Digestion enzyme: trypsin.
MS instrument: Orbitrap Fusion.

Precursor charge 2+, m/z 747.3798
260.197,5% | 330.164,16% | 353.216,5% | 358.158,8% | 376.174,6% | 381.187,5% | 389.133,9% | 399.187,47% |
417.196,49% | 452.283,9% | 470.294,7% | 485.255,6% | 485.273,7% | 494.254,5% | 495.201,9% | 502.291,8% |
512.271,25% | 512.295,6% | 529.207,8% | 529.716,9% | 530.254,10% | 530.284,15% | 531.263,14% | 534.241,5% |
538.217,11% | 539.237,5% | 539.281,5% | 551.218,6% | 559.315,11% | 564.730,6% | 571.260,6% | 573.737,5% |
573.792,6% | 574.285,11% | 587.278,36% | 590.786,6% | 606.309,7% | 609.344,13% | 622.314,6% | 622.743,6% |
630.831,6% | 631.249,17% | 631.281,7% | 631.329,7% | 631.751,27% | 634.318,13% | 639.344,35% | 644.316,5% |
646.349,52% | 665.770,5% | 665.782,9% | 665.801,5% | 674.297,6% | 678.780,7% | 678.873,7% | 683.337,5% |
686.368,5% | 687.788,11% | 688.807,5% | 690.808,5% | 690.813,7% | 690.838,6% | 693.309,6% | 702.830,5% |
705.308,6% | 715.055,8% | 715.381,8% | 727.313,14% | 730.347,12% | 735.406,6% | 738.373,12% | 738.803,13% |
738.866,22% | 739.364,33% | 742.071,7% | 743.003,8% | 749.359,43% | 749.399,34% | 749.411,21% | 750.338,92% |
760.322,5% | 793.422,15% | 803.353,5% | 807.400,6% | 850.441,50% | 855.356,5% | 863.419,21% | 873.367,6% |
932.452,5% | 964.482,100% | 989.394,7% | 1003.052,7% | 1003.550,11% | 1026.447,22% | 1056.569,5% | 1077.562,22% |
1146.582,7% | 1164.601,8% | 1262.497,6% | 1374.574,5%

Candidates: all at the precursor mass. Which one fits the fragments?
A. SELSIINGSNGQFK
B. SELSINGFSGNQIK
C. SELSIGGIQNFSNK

It is B, SELSINGFSGNQIK.

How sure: near certain, 99%
Ion assignments:
  260.197 y2
  330.164 b3
  399.187 b4-H2O
  417.196 b4
  485.273 y4-NH3
  502.291 y4
  512.271 b5-H2O
  530.284 b5
  539.281 y10++
  559.315 y5
  573.792 y11-H2O++
  574.285 y11-NH3++
  630.831 y12-NH3++
  631.329 y12-NH3++ isotope
  639.344 y12++
  644.316 b6
  646.349 y6
  683.337 b7-H2O
  738.373 p-H2O++
  738.866 p-NH3++
  739.364 p-NH3++ isotope
  793.422 y7
  850.441 y8
  964.482 y9
  1077.562 y10
  1146.582 y11-H2O
  1164.601 y11